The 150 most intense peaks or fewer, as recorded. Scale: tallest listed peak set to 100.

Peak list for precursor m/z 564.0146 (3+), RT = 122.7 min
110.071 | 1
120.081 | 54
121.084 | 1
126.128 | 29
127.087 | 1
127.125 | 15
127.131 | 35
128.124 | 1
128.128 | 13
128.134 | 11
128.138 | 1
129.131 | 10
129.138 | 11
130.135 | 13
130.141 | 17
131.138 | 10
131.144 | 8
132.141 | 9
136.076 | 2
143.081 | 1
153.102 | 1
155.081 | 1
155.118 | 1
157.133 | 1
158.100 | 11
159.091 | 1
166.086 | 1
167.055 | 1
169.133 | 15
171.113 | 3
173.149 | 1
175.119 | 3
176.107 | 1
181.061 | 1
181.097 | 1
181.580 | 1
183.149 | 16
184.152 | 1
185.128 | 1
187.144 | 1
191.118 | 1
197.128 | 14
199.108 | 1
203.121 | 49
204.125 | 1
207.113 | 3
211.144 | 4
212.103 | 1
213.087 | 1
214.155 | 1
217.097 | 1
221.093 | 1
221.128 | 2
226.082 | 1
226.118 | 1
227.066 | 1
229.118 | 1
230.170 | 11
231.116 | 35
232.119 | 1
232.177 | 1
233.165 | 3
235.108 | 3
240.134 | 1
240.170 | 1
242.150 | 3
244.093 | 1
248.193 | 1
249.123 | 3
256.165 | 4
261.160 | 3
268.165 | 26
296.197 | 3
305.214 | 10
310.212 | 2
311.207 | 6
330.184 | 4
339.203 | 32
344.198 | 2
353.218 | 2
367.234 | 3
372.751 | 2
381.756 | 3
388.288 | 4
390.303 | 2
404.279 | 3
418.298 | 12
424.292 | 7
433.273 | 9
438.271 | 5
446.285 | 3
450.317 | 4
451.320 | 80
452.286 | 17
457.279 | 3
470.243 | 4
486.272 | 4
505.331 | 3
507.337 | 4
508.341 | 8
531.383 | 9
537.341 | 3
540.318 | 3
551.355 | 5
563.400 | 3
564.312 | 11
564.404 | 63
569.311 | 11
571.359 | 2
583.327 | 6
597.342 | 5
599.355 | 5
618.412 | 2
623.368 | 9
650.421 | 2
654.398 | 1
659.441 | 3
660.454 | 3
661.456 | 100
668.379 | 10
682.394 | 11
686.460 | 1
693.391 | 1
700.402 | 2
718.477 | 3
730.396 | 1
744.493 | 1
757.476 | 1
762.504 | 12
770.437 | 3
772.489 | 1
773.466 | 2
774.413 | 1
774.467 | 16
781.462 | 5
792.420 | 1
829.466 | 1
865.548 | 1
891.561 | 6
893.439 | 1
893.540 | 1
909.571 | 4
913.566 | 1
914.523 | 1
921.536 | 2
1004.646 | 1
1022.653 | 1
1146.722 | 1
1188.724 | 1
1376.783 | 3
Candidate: MVVPVAALFTPLK[TMTpro], almost certain
Mass error: -0.2 ppm
Share of listed intensity explained: 69%
Cleavages seen: 8 of 12
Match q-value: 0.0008
Source protein: Protein transport protein Sec23A (Sec23a, Q01405)
Location: 34-46
Protein's organism: Mus musculus
Precursor neutral mass: 1689.022 Da
Order not fixed by the main ion series: M1-V2, P4-A6, P11-L12
Fragment assignments: F immonium = 120.081, F immonium M+1 = 121.084, reporter = 126.128, reporter = 127.125, reporter = 127.131, reporter = 128.124, reporter = 128.128, reporter = 128.134, reporter = 128.138, reporter = 129.131, reporter = 129.138, reporter = 130.135, reporter = 130.141, reporter = 131.138, reporter = 131.144, reporter = 132.141, int(AA) = 143.081, int(AL-CO) = 157.133, int(VP-CO) = 169.133, int(VA) = 171.113, int(TP-H2O) = 181.097, int(PL-CO) = 183.149, int(PL-CO) M+1 = 184.152, int(AL) = 185.128, int(VP) = 197.128, int(TP) = 199.108, a2 = 203.121, a2 M+1 = 204.125, int(PL) = 211.144, int(FT-CO) = 221.128, b2 = 231.116, b2 M+1 = 232.119, int(LF-CO) = 233.165, int(VAA) = 242.150, int(FT) = 249.123, int(AAL) = 256.165, int(LF) = 261.160, int(PVA) = 268.165, int(VVP) = 296.197, intact tag = 305.214, b3 = 330.184, int(PVAA) = 339.203, int(VPVA) = 367.234, y4-H2O^2+ = 372.751, y4^2+ = 381.756, y5-H2O^2+ = 446.285, y1 = 451.320, int(PVAAL) = 452.286, b6 = 597.342, int(PVAALF) = 599.355, y3 = 661.456, b7 = 668.379, y4-H2O = 744.493, y4 = 762.504, b8 = 781.462, y5-H2O = 891.561, y5 = 909.571, y6-H2O = 1004.646, y6 = 1022.653, y8-H2O = 1146.722

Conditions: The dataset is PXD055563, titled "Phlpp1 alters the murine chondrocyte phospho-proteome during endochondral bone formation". The sample was sourced from Mus musculus. Sample conditions: material: chondrocytes; extract: total protein (unenriched); fraction: 04. Digestion: trypsin. What were the spectra measured on? Orbitrap Fusion Lumos.